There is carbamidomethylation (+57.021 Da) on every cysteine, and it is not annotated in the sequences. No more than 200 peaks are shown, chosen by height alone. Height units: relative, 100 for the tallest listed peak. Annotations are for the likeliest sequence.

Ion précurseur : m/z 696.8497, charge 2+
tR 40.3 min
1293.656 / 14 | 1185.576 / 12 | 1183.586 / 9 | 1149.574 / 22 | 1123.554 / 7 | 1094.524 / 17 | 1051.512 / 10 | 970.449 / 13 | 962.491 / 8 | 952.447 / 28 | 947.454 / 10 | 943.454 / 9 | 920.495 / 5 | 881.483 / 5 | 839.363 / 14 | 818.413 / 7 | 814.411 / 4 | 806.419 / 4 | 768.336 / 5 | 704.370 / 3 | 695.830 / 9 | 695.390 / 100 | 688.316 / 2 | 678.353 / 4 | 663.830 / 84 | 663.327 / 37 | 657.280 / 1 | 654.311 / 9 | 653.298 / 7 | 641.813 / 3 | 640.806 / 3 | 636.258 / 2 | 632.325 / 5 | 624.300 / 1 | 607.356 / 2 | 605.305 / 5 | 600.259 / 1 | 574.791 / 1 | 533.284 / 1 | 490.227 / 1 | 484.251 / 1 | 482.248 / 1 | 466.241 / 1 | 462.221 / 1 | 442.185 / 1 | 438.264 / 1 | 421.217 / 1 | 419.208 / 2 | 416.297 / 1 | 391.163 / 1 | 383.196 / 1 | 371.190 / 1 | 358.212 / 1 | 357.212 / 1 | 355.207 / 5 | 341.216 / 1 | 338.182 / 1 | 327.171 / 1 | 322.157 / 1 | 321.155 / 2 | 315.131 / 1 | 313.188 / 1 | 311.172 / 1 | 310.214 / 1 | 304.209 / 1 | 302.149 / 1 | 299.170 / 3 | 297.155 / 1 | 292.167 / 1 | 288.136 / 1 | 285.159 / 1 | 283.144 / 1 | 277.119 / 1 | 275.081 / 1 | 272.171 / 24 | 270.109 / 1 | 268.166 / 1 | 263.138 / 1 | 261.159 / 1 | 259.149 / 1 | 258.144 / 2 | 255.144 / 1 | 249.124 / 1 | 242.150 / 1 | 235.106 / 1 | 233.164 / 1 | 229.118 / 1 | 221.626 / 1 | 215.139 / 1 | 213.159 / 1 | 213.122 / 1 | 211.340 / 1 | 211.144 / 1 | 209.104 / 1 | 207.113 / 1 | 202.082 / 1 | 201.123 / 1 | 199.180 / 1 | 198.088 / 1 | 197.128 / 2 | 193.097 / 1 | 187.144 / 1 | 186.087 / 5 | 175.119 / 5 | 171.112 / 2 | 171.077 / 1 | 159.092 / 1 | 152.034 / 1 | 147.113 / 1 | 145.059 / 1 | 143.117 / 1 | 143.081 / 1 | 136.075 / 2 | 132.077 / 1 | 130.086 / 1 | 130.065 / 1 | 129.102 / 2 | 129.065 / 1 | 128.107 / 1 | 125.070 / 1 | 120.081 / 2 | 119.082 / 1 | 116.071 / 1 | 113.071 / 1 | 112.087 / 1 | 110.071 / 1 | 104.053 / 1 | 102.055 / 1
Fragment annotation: 175.119: y(1), 272.171: y(2), 605.305: y(5), 704.370: y(6), 818.413: y(7), 947.454: y(8), 1094.524: y(9), 186.087: b(2), 299.170: b(3), 255.144: y(2)-NH3, 102.055: imm. E, 112.087: imm. R-NH3, 120.081: imm. F
Candidates: {"GQLFENVFADPR": 0.99}
Modifications: none | Monoisotopic mass: 1391.6834 Da | Bonds covered: 8 of 11 | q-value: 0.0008

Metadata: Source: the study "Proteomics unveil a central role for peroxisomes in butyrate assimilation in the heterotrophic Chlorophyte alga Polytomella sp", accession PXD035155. organism=Polytomella sp. SAG 198.80. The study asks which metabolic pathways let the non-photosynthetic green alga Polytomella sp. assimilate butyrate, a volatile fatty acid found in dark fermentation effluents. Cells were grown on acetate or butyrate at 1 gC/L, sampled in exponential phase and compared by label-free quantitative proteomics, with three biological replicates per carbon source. Sample conditions: strain: SAG 198.80; material: cells; medium: HBP medium with butyrate (1 gC/L); time: exponential growth phase. Peptides were generated by digestion with trypsin. The instrument in this experiment was Q Exactive HF.